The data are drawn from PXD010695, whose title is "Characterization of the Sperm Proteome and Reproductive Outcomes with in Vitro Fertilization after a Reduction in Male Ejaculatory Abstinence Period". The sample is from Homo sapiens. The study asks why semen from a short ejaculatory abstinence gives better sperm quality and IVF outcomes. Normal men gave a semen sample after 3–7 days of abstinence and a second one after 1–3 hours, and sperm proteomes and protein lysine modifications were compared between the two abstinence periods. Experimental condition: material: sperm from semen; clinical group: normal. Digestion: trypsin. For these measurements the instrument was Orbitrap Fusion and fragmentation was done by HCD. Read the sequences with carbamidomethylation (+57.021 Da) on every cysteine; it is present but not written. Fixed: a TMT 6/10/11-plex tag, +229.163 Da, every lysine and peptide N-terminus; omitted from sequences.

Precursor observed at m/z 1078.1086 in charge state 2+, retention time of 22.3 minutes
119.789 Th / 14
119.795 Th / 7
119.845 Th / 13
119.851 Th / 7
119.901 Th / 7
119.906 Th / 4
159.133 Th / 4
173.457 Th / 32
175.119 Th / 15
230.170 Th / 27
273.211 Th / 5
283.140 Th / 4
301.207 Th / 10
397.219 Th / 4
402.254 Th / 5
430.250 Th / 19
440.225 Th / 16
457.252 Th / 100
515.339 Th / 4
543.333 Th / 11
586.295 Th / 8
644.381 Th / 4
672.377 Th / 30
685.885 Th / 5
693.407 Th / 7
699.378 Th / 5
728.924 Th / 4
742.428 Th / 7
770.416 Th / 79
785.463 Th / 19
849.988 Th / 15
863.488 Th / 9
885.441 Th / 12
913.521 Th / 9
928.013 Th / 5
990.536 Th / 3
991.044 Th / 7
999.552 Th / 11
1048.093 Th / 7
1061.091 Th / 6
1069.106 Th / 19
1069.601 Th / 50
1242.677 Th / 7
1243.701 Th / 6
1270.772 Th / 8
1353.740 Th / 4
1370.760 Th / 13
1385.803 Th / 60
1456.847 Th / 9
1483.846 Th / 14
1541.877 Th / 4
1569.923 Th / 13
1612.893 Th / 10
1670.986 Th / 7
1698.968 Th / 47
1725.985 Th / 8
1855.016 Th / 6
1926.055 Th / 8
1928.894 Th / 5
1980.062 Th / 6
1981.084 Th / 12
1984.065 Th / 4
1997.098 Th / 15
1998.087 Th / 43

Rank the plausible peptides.
1) AELEIQKDALEPGQR, 99%

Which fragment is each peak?
175.119 y1, 457.252 y4, 586.295 y5, 699.378 y6, 770.416 y7, 885.441 y8, 1370.760 y10, 685.885 y10++, 1483.846 y11, 742.428 y11++, 1612.893 y12, 1725.985 y13, 863.488 y13++, 1855.016 y14, 928.013 y14++, 301.207 b1, 430.250 b2, 543.333 b3, 672.377 b4, 785.463 b5, 913.521 b6, 1270.772 b7, 1385.803 b8, 693.407 b8++, 1456.847 b9, 728.924 b9++, 1569.923 b10, 1698.968 b11, 849.988 b11++, 1981.084 b14, 440.225 y4-NH3, 1353.740 y10-NH3, 273.211 a1, 402.254 a2, 515.339 a3, 644.381 a4, 1069.106 prec-H2O++, 1069.601 prec-NH3++, 283.140 internal-PGQ, 230.170 cleaved tag

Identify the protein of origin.
Adenine phosphoribosyltransferase (APRT, P07741), residues 108 to 122.